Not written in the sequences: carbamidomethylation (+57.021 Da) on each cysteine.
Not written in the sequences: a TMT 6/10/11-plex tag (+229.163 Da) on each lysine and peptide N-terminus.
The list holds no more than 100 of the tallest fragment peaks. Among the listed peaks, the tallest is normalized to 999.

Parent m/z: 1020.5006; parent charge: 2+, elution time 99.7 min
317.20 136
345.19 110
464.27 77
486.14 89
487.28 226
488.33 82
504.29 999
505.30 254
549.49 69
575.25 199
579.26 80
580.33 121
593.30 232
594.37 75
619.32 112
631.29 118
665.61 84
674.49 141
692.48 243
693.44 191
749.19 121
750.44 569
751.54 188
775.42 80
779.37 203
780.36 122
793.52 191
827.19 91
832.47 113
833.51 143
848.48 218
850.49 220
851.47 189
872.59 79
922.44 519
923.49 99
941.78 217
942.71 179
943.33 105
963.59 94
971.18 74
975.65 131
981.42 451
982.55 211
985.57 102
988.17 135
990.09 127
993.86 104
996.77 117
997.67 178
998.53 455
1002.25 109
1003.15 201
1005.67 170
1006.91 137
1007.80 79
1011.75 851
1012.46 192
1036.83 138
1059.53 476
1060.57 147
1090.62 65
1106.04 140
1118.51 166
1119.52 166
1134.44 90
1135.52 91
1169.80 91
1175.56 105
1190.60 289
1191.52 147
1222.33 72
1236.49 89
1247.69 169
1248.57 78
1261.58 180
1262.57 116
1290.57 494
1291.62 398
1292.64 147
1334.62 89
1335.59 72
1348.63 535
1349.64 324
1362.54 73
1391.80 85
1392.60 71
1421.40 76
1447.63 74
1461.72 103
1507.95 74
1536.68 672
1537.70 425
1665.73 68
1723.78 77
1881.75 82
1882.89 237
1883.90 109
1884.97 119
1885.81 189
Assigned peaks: y2 at 504.29; y3 at 619.32; y4 at 750.44; y6 at 922.44; y7 at 1059.53; y8 at 1190.60; y9 at 1261.58; y9^2+ at 631.29; y10 at 1348.63; y11 at 1447.63; b1 at 345.19; b3 at 593.30; b4 at 692.48; b5 at 779.37; b6 at 850.49; b7 at 981.42; b8 at 1118.51; b9 at 1175.56; b10 at 1290.57; b12 at 1536.68; y2-NH3 at 487.28; b3-H2O at 575.25; b6-H2O at 832.47; a1 at 317.20; a2 at 464.27; a8 at 1090.62; y13^2+ or y5-NH3 at 848.48; precursor-H2O^2+ at 1011.75; y2-NH3 M+1 at 488.33; y2 M+1 at 505.30; b3 M+1 at 594.37; y4 M+1 at 751.54; b5 M+1 at 780.36; y6 M+1 at 923.49; b7 M+1 at 982.55; y7 M+1 at 1060.57; y8 M+1 at 1191.52; y9 M+1 at 1262.57; b10 M+1 at 1291.62; y10 M+1 at 1349.64; b12 M+1 at 1537.70
Suggested sequence: DFTVSAMHGDMDQK (99%)
Mods: only the fixed ones | Precursor mass error: +0.4 ppm | Taxon: Homo sapiens

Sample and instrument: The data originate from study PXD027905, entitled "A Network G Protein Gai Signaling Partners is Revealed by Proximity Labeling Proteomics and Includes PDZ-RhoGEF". Sample species: Homo sapiens. Protein cleavage by trypsin. Acquired on Orbitrap Fusion with CID. The fragment scans are low resolution (about ±0.5 m/z).